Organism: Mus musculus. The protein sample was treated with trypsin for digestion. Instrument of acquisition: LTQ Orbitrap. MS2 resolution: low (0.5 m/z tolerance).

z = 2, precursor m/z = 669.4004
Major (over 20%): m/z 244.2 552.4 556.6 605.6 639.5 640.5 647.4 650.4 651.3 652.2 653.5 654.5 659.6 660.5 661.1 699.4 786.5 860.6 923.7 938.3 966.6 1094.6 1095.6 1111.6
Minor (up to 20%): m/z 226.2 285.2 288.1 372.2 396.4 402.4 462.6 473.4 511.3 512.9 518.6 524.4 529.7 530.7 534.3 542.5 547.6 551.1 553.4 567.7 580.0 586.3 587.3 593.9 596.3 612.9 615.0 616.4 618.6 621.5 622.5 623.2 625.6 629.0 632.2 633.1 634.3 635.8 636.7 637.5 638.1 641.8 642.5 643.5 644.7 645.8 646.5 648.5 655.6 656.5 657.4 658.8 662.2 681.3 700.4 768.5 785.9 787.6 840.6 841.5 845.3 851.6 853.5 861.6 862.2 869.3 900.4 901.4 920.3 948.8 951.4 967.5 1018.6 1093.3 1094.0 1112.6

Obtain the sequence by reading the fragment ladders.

Charge 2+ and m/z 669.4004 put the neutral mass of the precursor at 1336.786 Da.

In the y series, reading runs from the C-terminus and begins at water plus a proton (19.018):
y2 244.2: +225.2 = a gap that fits K/Q + P (order open)
y3 372.2: +128.0 = K/Q
y5 542.5: +170.3 = a gap that fits A + V, or G + L/I (order open)
y6 639.5: +97.0 = P
y7 786.5: +147.0 = F
y8 923.7: +137.2 = H
y10 1111.6: +187.9 = a gap that fits G + M, or S + T (order open)
Last y -> MH+ (whole peptide): 226.2 = a gap that fits E + P, or L/I + L/I (order open)

Starting from a proton (1.007), the b series reads from the N-terminus:
b? 552.4: +551.4 = an open gap
b? 699.4: +147.0 = F
b? 853.5: +154.1 = a gap that fits G + P (order open)
b? 966.6: +113.1 = L/I
b? 1094.6: +128.0 = K/Q
Whole peptide (MH+, less water) minus the last b ion: 225.2 = a gap that fits K/Q + P (order open)

b 853.5 plus y 542.5 differs from the neutral mass plus two protons by 57.2 = G

Sequence with mass gaps: (226.2 Da)(187.9 Da)HFPGL(K/Q)(225.2 Da). I and L are not distinguished.

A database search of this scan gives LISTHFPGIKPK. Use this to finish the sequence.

The gap of 226.2 is LI, calculated 226.168.
The gap of 187.9 is ST, calculated 188.080.
The gap of 225.2 is PK, calculated 225.148.
Peptide mass: 1336.787 Da (calculated).

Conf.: near certain, 99%
Ion assignments: 244.2 = y2, 372.2 = y3, 542.5 = y5, 639.5 = y6, 786.5 = y7, 923.7 = y8, 462.6 = y8^2, 512.9 = y9^2, 1111.6 = y10, 556.6 = y10^2, 612.9 = y11^2, 552.4 = b5, 699.4 = b6, 853.5 = b8, 966.6 = b9, 1094.6 = b10, 226.2 = y2-H2O, 534.3 = b5-H2O, 681.3 = b6-H2O, 524.4 = y5-H2O or a5, 660.5 = p-H2O^2, 553.4 = b5 iso1, 640.5 = y6 iso1, 700.4 = b6 iso1, 787.6 = y7 iso1, 967.5 = b9 iso1, 1095.6 = b10 iso1, 1112.6 = y10 iso1